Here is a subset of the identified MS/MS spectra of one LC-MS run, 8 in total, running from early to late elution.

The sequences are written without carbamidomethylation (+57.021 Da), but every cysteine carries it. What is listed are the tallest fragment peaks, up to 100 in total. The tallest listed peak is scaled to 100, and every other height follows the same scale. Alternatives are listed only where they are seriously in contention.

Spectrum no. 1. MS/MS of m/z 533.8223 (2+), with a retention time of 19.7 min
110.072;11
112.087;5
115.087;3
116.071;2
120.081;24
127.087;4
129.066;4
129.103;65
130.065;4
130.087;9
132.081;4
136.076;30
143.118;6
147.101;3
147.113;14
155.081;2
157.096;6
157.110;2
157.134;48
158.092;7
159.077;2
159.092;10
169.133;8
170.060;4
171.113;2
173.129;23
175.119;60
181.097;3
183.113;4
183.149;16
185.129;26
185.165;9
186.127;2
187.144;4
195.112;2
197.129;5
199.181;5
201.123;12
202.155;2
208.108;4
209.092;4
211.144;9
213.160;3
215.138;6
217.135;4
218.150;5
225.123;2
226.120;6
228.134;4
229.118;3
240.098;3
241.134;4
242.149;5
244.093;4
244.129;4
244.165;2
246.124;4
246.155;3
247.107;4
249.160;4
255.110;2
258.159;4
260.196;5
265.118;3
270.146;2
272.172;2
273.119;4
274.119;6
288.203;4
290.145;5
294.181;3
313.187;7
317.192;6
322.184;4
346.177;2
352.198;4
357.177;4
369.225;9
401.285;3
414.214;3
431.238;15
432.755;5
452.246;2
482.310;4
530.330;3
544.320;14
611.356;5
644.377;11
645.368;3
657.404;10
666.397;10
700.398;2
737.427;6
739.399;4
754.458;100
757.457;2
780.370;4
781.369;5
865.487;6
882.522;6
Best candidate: ALQPLLNAAR (prob. 0.99)
Assignments:
Imm-R-NH3 112.087
y(1)-H2O 157.110
a(2) 157.134
y(1)-NH3 158.092
y(1) 175.119
b(2) 185.129
y(2) 246.155
b(3) 313.187
y(3) 317.192
y(4)-NH3 414.214
y(4) 431.238
y(5) 544.320
y(6) 657.404
y(7)-NH3 737.427
y(7) 754.458
y(8)-NH3 865.487
y(8) 882.522

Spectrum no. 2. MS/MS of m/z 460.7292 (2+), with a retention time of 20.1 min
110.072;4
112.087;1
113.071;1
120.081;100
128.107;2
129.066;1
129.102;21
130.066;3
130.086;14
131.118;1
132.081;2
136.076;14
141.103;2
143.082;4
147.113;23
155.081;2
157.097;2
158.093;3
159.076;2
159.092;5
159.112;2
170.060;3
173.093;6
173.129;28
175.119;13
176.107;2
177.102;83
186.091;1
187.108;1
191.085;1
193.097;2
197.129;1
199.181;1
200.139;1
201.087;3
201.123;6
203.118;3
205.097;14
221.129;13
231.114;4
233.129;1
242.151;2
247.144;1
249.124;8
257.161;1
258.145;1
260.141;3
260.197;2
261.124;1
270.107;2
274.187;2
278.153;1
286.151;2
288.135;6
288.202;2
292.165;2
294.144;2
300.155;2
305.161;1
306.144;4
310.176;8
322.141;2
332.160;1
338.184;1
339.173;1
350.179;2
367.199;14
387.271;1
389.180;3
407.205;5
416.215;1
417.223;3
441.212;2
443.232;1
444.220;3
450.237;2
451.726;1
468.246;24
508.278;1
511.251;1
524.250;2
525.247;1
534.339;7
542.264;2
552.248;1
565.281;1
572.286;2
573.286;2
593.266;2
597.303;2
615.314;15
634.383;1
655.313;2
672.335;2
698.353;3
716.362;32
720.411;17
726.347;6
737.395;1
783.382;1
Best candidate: GFTFTGYK (prob. 0.99)
Assignments:
Imm-F 120.081
y(1)-H2O 129.102
y(1)-NH3 130.086
Imm-Y 136.076
y(1) 147.113
int(TG) 159.076
a(2) 177.102
b(2) 205.097
int(FT-CO) 221.129
int(FT-H2O) 231.114
int(FT) 249.124
a(3) 278.153
b(3)-H2O 288.135
y(2)-H2O 292.165
b(3) 306.144
y(2) 310.176
int(TGY) 322.141
y(3) 367.199
y(4)-H2O 450.237
precursor-H2O^2 451.726
y(4) 468.246
y(5)-H2O 597.303
y(5) 615.314
y(6)-H2O 698.353
y(6) 716.362

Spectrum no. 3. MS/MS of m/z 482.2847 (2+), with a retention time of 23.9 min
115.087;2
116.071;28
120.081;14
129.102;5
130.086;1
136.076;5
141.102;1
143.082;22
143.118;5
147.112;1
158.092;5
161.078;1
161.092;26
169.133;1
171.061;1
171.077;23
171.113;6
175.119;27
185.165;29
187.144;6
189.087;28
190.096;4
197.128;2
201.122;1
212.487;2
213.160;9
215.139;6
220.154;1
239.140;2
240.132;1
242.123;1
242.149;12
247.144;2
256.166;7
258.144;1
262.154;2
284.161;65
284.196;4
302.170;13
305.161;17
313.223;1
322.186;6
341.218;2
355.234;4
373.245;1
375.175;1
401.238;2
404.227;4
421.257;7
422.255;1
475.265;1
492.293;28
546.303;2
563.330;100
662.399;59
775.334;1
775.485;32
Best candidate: STLVAAVFR (prob. 0.99)
Assignments:
int(AA-CO) 115.087
Imm-F 120.081
int(AA) 143.082
int(VA-CO) 143.118
y(1)-NH3 158.092
a(2) 161.092
b(2)-H2O 171.077
int(VA) 171.113
y(1) 175.119
int(LV-CO) 185.165
int(TL-CO) 187.144
b(2) 189.087
int(TL-H2O) 197.128
int(LV) 213.160
int(TL) 215.139
int(VAA) 242.149
int(VF) 247.144
b(3)-H2O 284.161
int(LVA) 284.196
b(3) 302.170
y(2)-NH3 305.161
y(2) 322.186
int(VAAV) 341.218
int(LVAA) 355.234
a(4) 373.245
b(4) 401.238
y(3)-NH3 404.227
y(3) 421.257
y(4)-NH3 475.265
y(4) 492.293
y(5)-NH3 546.303
y(5) 563.330
y(6) 662.399
y(7) 775.485

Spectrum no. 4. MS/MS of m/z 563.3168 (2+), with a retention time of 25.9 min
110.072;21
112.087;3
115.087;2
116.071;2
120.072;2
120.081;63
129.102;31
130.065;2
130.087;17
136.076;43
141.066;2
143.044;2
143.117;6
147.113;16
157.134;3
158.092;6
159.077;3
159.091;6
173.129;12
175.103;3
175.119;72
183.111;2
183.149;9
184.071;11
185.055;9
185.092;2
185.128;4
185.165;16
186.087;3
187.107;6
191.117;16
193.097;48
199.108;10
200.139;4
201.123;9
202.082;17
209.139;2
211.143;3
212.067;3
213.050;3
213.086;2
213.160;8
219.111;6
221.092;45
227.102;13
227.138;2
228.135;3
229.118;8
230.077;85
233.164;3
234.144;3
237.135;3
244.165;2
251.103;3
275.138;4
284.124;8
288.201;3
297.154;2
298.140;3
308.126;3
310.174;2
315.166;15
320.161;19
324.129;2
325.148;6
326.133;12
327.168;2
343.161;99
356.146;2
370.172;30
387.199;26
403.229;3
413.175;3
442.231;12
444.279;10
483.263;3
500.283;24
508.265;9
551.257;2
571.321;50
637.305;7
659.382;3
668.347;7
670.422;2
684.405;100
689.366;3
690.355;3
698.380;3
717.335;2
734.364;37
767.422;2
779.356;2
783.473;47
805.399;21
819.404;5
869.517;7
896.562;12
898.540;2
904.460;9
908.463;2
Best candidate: NDLVLALPDR (prob. 0.99)
Assignments:
Imm-R-NH3 112.087
int(LA-CO) 157.134
y(1)-NH3 158.092
y(1) 175.119
int(LP-CO) 183.149
int(PD-CO) 185.092
int(LA) 185.128
int(LV-CO) 185.165
int(DL-CO) 201.123
a(2) 202.082
int(LP) 211.143
b(2)-H2O 212.067
b(2)-NH3 213.050
int(PD) 213.086
int(LV) 213.160
int(DL) 229.118
b(2) 230.077
a(3) 315.166
b(3)-H2O 325.148
b(3)-NH3 326.133
b(3) 343.161
y(3)-NH3 370.172
y(3) 387.199
b(4) 442.231
y(4) 500.283
y(5) 571.321
y(6) 684.405
y(7) 783.473
y(8) 896.562

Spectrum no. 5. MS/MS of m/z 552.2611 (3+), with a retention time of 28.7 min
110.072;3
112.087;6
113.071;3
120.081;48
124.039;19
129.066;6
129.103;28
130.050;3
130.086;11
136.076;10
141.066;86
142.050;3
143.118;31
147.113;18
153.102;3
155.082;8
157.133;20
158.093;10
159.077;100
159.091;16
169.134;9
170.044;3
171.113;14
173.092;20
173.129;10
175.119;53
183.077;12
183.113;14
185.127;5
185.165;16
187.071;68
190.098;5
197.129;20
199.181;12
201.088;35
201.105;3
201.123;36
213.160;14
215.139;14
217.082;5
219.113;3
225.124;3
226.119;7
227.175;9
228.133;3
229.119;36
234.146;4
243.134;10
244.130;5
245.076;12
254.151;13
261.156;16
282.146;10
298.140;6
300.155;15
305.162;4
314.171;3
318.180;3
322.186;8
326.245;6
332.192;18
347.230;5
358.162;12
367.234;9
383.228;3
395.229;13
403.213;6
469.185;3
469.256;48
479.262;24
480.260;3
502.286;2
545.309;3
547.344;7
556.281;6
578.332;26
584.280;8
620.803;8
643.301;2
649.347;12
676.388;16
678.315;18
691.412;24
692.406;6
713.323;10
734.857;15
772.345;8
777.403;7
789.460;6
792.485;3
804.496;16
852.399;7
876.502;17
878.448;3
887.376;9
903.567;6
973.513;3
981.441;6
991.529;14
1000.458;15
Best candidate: GELDELEREDFFR (prob. 0.99)
Assignments:
Imm-R-NH3 112.087
Imm-F 120.081
y(1)-NH3 158.093
a(2) 159.077
y(1) 175.119
b(2) 187.071
b(3)-H2O 282.146
b(3) 300.155
y(2)-NH3 305.162
y(2) 322.186
int(ELD) 358.162
y(3) 469.256
y(8)^2 556.281
y(4) 584.280
y(9)^2 620.803
y(10)^2 678.315
y(5) 713.323
y(11)^2 734.857
y(6)-NH3 852.399
y(7)-NH3 981.441
Looks chimeric with: EAVLLVFANK, charge 2, m/z 552.33; its peaks: y(1) 147.113, b(2) 201.088, y(2) 261.156, y(3) 332.192, y(4) 479.262, y(5) 578.332, y(6) 691.412, y(7) 804.496, y(8) 903.567

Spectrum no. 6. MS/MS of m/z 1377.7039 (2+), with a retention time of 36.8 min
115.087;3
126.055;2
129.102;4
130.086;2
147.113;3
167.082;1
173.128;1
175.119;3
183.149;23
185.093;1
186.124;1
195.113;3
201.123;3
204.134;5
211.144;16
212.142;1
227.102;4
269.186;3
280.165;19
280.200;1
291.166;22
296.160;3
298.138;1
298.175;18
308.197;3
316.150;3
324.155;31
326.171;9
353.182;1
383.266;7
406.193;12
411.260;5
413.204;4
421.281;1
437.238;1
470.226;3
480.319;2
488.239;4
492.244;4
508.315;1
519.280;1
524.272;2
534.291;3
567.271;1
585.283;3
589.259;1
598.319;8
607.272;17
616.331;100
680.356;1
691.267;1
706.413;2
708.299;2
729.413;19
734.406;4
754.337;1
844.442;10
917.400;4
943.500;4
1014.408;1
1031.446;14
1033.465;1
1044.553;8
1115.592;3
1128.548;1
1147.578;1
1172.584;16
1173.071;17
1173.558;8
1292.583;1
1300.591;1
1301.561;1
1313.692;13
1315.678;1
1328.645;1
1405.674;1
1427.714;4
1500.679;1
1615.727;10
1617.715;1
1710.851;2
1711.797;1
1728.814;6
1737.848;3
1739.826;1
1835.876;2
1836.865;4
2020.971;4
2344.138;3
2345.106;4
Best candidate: LSPLPPEPADFYNPTATVDIPLDSGK (prob. 0.99)
Assignments:
y(1)-H2O 129.102
y(1)-NH3 130.086
y(1) 147.113
int(SP-H2O) 167.082
a(2) 173.128
int(PL-CO) 183.149
int(SP) 185.093
y(2)-H2O 186.124
int(PP) 195.113
b(2) 201.123
y(2) 204.134
int(PL) 211.144
int(PE) 227.102
b(3)-H2O 280.165
y(3) 291.166
int(EPA) 298.138
b(3) 298.175
int(PLP) 308.197
int(TVD) 316.150
int(PPE) 324.155
int(DIP) 326.171
a(4) 383.266
y(4) 406.193
b(4) 411.260
int(PLDS) 413.204
int(LPPE) 437.238
int(PLDSG) 470.226
a(5) 480.319
int(PPEPA) 492.244
b(5) 508.315
y(5) 519.280
int(PLPPE) 534.291
int(PTATVD) 585.283
y(6)-H2O 598.319
int(PPEPAD) 607.272
y(6) 616.331
a(7) 706.413
int(PADFYN) 708.299
y(7) 729.413
b(7) 734.406
y(8) 844.442
y(9) 943.500
y(10) 1044.553
y(11) 1115.592
y(13) 1313.692
b(16) 1710.851
y(17)-NH3 1835.876
y(17)-NH3+i 1836.865
y(19) 2020.971
y(22) 2344.138

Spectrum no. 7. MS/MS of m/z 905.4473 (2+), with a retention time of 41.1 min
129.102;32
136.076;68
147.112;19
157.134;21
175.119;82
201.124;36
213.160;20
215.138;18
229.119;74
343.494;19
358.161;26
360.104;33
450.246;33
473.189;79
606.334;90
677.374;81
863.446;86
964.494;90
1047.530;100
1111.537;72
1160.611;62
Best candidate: LDEDLLM(+15.99)TWAGVFQR (prob. 0.99)
Assignments:
y(1) 175.119
a(2) 201.124
b(2) 229.119
b(3) 358.161
int(DED) 360.104
y(3) 450.246
b(4) 473.189
y(5) 606.334
y(6) 677.374
y(7) 863.446
y(8) 964.494
y(9)-CH4SO 1047.530
y(9) 1111.537

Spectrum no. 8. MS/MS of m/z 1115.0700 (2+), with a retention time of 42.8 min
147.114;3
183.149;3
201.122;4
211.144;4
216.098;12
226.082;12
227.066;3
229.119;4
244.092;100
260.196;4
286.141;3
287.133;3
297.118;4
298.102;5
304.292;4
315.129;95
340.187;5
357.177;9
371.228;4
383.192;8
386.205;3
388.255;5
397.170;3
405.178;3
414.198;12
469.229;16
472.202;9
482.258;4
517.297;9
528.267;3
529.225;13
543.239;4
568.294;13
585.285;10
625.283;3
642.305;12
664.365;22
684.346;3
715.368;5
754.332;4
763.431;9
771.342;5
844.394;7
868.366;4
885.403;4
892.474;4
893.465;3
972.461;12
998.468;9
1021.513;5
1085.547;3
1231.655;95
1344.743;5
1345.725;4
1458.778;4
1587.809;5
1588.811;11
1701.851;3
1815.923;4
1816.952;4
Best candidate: NEAVDLENIPIEEVFEQLK (prob. 0.99)
Assignments:
y(1) 147.114
int(IP-CO) 183.149
int(DL-CO) 201.122
int(IP) 211.144
a(2) 216.098
b(2)-H2O 226.082
b(2)-NH3 227.066
int(DL) 229.119
b(2) 244.092
y(2) 260.196
int(AVD) 286.141
a(3) 287.133
b(3)-H2O 297.118
b(3)-NH3 298.102
b(3) 315.129
int(PIE) 340.187
int(LEN) 357.177
y(3)-NH3 371.228
a(4) 386.205
y(3) 388.255
b(4)-NH3 397.170
int(FEQ) 405.178
b(4) 414.198
int(PIEE) 469.229
int(DLEN) 472.202
y(4) 517.297
b(5) 529.225
int(PIEEV) 568.294
b(6)-NH3 625.283
b(6) 642.305
y(5) 664.365
int(PIEEVF) 715.368
b(7)-NH3 754.332
y(6) 763.431
b(7) 771.342
b(8)-NH3 868.366
b(8) 885.403
y(7) 892.474
b(9) 998.468
y(8) 1021.513
y(10) 1231.655
y(11) 1344.743
y(12) 1458.778
y(13) 1587.809
y(15) 1815.923

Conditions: Enzyme used for proteolysis: trypsin. The experiment used Q Exactive as its mass spectrometer.